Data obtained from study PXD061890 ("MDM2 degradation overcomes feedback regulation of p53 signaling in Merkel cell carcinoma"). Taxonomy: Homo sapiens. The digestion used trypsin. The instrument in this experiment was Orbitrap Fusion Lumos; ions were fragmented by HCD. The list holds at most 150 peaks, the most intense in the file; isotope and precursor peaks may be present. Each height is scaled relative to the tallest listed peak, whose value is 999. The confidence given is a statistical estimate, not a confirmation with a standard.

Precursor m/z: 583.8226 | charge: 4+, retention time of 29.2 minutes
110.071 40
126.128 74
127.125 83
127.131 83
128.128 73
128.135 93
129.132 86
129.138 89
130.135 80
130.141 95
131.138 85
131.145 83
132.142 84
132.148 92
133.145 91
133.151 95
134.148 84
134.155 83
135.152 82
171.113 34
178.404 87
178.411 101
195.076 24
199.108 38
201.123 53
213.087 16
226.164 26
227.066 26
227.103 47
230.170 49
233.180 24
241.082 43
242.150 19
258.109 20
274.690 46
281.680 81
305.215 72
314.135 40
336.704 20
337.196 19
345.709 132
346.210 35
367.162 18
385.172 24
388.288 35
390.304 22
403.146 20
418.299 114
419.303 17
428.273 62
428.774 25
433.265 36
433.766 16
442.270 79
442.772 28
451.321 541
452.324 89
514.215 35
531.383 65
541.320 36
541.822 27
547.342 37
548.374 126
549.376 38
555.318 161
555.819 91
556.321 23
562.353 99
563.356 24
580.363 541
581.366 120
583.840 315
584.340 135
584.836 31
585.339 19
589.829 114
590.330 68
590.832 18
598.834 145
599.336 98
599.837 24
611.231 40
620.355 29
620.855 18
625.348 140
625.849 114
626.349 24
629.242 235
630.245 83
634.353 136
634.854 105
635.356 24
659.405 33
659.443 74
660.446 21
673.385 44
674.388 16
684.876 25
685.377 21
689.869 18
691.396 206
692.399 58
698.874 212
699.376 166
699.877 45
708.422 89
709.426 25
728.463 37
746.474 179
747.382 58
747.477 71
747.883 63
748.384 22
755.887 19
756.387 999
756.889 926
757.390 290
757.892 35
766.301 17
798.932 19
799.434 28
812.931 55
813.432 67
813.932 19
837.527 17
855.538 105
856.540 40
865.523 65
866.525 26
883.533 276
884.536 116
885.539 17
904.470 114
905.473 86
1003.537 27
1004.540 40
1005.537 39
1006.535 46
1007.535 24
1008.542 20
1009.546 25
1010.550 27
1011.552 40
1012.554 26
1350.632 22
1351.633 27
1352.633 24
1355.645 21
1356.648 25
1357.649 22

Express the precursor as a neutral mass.
2331.261 Da, obtained as 4 × (m/z − 1.00728).

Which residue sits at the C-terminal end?
K, that is, lysine.

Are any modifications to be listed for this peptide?
Yes, record a TMTpro tag on the N-terminus and a TMTpro tag on K15.

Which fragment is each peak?
451.321 = y1 +K[TMTpro] | 226.164 = y1^2 | 580.363 = y2 +E | 708.422 = y3 +Q | 418.299 = b1 +[TMTpro]-L | 531.383 = b2 +I | 659.443 = b3 +Q | 746.474 = b4 +S | 883.533 = b5 +H | 442.270 = b5^2 | 555.318 = b7^2 +PE | 598.834 = b8^2 +S | 634.353 = b9^2 +A | 698.874 = b10^2 +E | 756.387 = b11^2 +D | 812.931 = b12^2 +L | 562.353 = y2-H2O | 281.680 = y2-H2O^2 | 691.396 = y3-NH3 | 345.709 = y3-H2O^2 | 728.463 = b4-H2O | 865.523 = b5-H2O | 433.265 = b5-H2O^2 | 589.829 = b8-H2O^2 | 625.348 = b9-H2O^2 | 689.869 = b10-H2O^2 | 747.382 = b11-H2O^2 | 390.304 = a1 | 855.538 = a5 | 199.108 = int(PE-CO) | 227.103 = int(PE) | 242.150 = int(IQ) | 258.109 = int(QE) | 314.135 = int(PES) | 385.172 = int(PESA) | 403.146 = int(SAED) | 514.215 = int(PESAE) | 629.242 = int(PESAED) | 110.071 = Imm-H | 305.215 = whole tag | 126.128 = reporter ion | 127.125 = reporter ion | 127.131 = reporter ion | 128.128 = reporter ion | 128.135 = reporter ion | 129.132 = reporter ion | 129.138 = reporter ion | 130.135 = reporter ion | 130.141 = reporter ion | 131.138 = reporter ion | 131.145 = reporter ion | 132.142 = reporter ion | 132.148 = reporter ion | 133.145 = reporter ion | 133.151 = reporter ion | 134.148 = reporter ion | 134.155 = reporter ion | 135.152 = reporter ion | 346.210 = y3-H2O^2 13C | 419.303 = b1 13C | 433.766 = b5-H2O^2 13C | 442.772 = b5^2 13C | 452.324 = y1 13C | 555.819 = b7^2 13C | 556.321 = b7^2 13C2 | 563.356 = y2-H2O 13C | 581.366 = y2 13C | 590.330 = b8-H2O^2 13C | 590.832 = b8-H2O^2 13C2 | 599.336 = b8^2 13C | 599.837 = b8^2 13C2 | 625.849 = b9-H2O^2 13C | 626.349 = b9-H2O^2 13C2 | 630.245 = int(PESAED) 13C | 634.854 = b9^2 13C | 635.356 = b9^2 13C2 | 660.446 = b3 13C | 692.399 = y3-NH3 13C | 699.376 = b10^2 13C | 699.877 = b10^2 13C2 | 709.426 = y3 13C | 747.477 = b4 13C | 747.883 = b11-H2O^2 13C | 748.384 = b11-H2O^2 13C2 | 756.889 = b11^2 13C | 757.390 = b11^2 13C2 | 757.892 = b11^2 13C3 | 813.432 = b12^2 13C | 813.932 = b12^2 13C2 | 856.540 = a5 13C | 866.525 = b5-H2O 13C | 884.536 = b5 13C | 885.539 = b5 13C2

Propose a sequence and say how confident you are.
[TMTpro]-LIQSHPESAEDLQEK[TMTpro]
Posterior probability: 99%

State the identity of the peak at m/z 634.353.
The peak at m/z 634.353 is assigned to b9^2, which represents the first 9 residues (LIQSHPESA), charge 2+.

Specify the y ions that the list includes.
y1, y2 and y3.

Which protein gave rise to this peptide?
Spectrin alpha chain, non-erythrocytic 1 (SPTAN1, Q13813), residues 1299 to 1313.

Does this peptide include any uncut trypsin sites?
It has none.